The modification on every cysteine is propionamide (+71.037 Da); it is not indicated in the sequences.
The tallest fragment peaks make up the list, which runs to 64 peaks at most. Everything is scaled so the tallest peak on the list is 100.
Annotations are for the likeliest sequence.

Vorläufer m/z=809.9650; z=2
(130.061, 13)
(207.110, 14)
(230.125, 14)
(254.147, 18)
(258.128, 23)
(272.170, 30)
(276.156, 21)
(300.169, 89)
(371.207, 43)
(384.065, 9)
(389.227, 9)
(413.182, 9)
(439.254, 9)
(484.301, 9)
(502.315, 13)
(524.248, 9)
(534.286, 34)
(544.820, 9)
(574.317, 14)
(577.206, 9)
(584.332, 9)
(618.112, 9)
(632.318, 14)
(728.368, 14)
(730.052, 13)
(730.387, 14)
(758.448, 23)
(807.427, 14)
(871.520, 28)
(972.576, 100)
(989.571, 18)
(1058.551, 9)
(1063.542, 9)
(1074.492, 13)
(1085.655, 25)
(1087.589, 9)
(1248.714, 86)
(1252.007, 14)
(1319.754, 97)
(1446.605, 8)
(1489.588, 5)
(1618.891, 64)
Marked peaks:
y2 276.16
y4 502.32
y6 758.45
y7 871.52
y8 972.58
y9 1085.66
y10 1248.71
y11 1319.75
b2 300.17
b3 371.21
b6-H2O 730.39
Match: LWAYLTIQQLLEK, 99%
Modified residues: none | Precursor error: +1.5 ppm | Bonds covered: 8 of 12

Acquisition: The sample was obtained from Dicentrarchus labrax. Myofibrillar (Tris/DTT/SDS) or sarcoplasmic (Tris) muscle extracts, acrylamide alkylation, short-GeLC in-gel trypsin digestion, C18 cleanup; nanoLC ChromXP C18 45 min gradient, TripleTOF 5600, IDA library of pooled mixture then SWATH per pool. The protein sample was treated with trypsin for digestion. Spectrometer: TripleTOF 5600.